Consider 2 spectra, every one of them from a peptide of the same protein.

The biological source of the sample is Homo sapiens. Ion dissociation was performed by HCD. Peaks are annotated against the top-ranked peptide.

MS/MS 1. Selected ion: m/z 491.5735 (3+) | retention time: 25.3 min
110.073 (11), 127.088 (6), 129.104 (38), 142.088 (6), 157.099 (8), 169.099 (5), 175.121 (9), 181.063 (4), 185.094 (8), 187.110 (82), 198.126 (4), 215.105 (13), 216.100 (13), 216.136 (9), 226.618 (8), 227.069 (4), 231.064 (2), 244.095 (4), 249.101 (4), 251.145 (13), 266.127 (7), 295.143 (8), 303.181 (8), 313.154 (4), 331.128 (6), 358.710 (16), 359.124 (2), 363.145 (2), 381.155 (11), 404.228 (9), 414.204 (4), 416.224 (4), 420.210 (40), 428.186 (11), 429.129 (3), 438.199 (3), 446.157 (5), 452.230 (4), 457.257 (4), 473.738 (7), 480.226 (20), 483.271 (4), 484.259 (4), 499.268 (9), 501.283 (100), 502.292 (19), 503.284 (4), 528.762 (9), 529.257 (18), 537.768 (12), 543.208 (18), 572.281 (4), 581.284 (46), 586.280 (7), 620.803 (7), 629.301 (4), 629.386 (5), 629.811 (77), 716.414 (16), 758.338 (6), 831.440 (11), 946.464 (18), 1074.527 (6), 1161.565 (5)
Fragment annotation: 175.121 y1, 303.181 y2, 404.228 y3, 501.283 y4, 251.145 y4++, 716.414 y6, 358.710 y6++, 831.440 y7, 416.224 y7++, 946.464 y8, 473.738 y8++, 1074.527 y9, 537.768 y9++, 1161.565 y10, 581.284 y10++, 629.811 y11++, 420.210 y11+++, 215.105 b2, 483.271 y4-H2O, 484.259 y4-NH3, 528.762 y9-H2O++, 529.257 y9-NH3++, 572.281 y10-H2O++, 620.803 y11-H2O++, 187.110 a2, 157.099 int PS-CO, 185.094 int PS, 198.126 int SK-H2O, 216.100 int SQ, 216.136 int SK, 231.064 int DD, 244.095 int QD, 295.143 int PSQ-H2O, 313.154 int PSQ, 331.128 int SQD, 359.124 int QDD, 446.157 int SQDD, 543.208 int PSQDD
Leading candidate: DVPSQDDSKPTQR
Certainty: almost certain, 99%
Lower-ranked matches: none in contention

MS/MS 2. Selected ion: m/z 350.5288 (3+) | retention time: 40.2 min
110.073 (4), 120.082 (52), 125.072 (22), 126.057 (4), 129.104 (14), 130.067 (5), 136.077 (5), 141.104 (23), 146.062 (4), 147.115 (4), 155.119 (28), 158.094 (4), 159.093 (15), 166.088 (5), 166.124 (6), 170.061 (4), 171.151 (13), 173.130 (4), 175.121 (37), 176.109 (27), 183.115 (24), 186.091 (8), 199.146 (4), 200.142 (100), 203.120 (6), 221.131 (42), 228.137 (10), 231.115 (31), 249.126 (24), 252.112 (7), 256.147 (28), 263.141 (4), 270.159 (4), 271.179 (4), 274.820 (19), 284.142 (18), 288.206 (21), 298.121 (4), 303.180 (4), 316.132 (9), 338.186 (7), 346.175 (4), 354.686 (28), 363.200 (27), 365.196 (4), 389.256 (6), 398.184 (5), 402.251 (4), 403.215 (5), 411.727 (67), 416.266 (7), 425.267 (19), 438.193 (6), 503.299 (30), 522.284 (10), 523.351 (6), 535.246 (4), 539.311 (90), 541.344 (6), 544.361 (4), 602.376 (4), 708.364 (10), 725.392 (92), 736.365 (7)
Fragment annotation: 175.121 y1, 288.206 y2, 425.267 y3, 539.311 y4, 270.159 y4++, 725.392 y5, 363.200 y5++, 411.727 y6++, 274.820 y6+++, 228.137 b2, 158.094 y1-NH3, 271.179 y2-NH3, 522.284 y4-NH3, 708.364 y5-NH3, 354.686 y5-NH3++, 403.215 y6-NH3++, 200.142 a2, 252.112 int NH, 256.147 int PW-CO, 284.142 int PW, 365.196 int NHI, 398.184 int PWN, 438.193 int WNH, 535.246 int PWNH, 110.073 Imm-H, 159.093 Imm-W
Leading candidate: NIPWNHIR
Certainty: almost certain, 99%
Lower-ranked matches: none in contention

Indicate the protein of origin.
L-aminoadipate-semialdehyde dehydrogenase-phosphopantetheinyl transferase (AASDHPPT, Q9NRN7).

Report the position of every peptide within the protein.
NIPWNHIR (76-83), DVPSQDDSKPTQR (255-267).

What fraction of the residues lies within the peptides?
21 of 309 amino acid residues (7%).